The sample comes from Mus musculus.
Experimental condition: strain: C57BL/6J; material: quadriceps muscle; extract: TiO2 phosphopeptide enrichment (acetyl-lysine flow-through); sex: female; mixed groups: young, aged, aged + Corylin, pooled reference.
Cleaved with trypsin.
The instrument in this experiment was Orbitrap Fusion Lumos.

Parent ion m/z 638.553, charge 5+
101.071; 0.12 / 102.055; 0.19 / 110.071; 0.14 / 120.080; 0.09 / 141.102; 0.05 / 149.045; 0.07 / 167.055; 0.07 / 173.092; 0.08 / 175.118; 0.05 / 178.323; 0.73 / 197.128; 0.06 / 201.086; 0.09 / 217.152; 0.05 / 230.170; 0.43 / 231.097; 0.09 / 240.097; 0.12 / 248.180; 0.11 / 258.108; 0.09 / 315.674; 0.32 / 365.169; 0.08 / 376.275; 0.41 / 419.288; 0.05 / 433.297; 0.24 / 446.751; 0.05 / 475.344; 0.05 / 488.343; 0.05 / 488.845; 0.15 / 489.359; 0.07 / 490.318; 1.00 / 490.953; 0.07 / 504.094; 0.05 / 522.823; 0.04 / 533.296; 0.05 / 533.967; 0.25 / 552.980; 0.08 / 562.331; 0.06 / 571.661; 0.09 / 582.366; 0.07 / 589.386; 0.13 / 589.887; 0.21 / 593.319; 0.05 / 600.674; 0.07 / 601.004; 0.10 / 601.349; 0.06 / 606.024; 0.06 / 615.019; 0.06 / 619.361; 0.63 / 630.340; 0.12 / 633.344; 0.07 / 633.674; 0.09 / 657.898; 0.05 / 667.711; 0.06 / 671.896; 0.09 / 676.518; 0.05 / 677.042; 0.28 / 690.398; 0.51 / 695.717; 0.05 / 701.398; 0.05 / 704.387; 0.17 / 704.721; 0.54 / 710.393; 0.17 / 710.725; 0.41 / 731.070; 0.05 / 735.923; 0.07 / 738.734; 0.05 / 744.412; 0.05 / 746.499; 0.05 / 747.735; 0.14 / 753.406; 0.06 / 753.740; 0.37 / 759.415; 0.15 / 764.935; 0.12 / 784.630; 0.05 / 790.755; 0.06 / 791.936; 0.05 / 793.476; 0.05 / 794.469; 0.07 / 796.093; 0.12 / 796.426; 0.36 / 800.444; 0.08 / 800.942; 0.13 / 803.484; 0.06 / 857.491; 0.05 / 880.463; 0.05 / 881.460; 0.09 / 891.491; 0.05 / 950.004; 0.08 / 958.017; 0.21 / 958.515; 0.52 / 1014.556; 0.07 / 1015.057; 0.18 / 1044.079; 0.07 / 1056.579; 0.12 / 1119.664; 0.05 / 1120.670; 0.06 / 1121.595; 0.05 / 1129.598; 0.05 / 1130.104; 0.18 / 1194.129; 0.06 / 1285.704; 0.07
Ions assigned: Imm-Q 101.071; Imm-E 102.055; y2++ 217.152; intact tag 230.170; int. AEG-H2O 240.097; int. AEG 258.108; b3++ 315.674; y1 376.275; y2 433.297; y3 490.318; b8+++ 490.953; b9+++ 533.967; b10+++ 571.661; b11+++ 600.674; b11+++ M+1 601.004; y4-H2O 601.349; y4 619.361; b3 630.340; b7++ 671.896; y5 690.398; b14+++ 710.393; b14+++ M+1 710.725; b8++ 735.923; b15+++ 753.406; b9-NH3++ 791.936; b16+++ 796.093; b9++ 800.444; b9++ M+1 800.942; y6 803.484; b11-H2O++ 891.491; b12++ 958.017; b13++ 1014.556; b14-NH3++ 1056.579; b15++ 1129.598; b18++ 1285.704
Peptide candidates:
  (tmt)-REN(deam)K(tmt)NLQQEISDLTEQIAEGGK(tmt): probable
Explained intensity: 47%
Neutral mass: 3187.729 Da
Order not fixed by the main ion series: R1-N3, K4-Q7